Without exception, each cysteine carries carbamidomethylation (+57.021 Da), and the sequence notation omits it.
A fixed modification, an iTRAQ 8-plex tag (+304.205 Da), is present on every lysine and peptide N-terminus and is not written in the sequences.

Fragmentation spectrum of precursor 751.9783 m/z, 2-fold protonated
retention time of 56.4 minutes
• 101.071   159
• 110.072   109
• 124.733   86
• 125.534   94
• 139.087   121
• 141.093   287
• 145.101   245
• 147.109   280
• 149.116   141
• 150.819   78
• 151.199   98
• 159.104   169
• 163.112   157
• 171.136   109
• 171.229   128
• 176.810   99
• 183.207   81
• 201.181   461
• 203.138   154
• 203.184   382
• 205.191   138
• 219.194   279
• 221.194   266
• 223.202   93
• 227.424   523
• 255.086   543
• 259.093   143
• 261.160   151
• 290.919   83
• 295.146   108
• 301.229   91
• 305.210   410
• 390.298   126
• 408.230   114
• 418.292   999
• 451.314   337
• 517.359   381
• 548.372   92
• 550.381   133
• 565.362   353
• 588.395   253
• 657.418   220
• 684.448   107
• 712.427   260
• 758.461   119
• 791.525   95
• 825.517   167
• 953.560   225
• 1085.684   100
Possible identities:
1. LFFLQVK (confident)
PTMs: only the fixed ones
Calculated mass: 1501.9482 Da
Intensity explained: 33%
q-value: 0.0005
Order not fixed by the main ion series: none
Explained peaks:
• 101.071   159 imm. Q
• 110.072   109 n/a
• 124.733   86 n/a
• 125.534   94 n/a
• 139.087   121 n/a
• 141.093   287 n/a
• 145.101   245 n/a
• 147.109   280 n/a
• 149.116   141 n/a
• 150.819   78 n/a
• 151.199   98 n/a
• 159.104   169 n/a
• 163.112   157 n/a
• 171.136   109 n/a
• 171.229   128 n/a
• 176.810   99 n/a
• 183.207   81 n/a
• 201.181   461 n/a
• 203.138   154 n/a
• 203.184   382 n/a
• 205.191   138 n/a
• 219.194   279 n/a
• 221.194   266 n/a
• 223.202   93 n/a
• 227.424   523 n/a
• 255.086   543 n/a
• 259.093   143 n/a
• 261.160   151 n/a
• 290.919   83 n/a
• 295.146   108 n/a
• 301.229   91 n/a
• 305.210   410 cleaved tag
• 390.298   126 a(1)
• 408.230   114 n/a
• 418.292   999 b(1)
• 451.314   337 y(1)
• 517.359   381 n/a
• 548.372   92 n/a
• 550.381   133 y(2)
• 565.362   353 b(2)
• 588.395   253 n/a
• 657.418   220 n/a
• 684.448   107 a(3)
• 712.427   260 b(3)
• 758.461   119 n/a
• 791.525   95 y(4)
• 825.517   167 b(4)
• 953.560   225 b(5)
• 1085.684   100 n/a

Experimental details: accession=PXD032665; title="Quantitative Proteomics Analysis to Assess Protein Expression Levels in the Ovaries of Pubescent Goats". Taxonomy: Capra hircus. Recorded for this sample: strain: Anhui white goat; material: ovary; itraq mix: prepubertal and pubertal ovaries. Digest: trypsin. Instrument of acquisition: Q Exactive HF.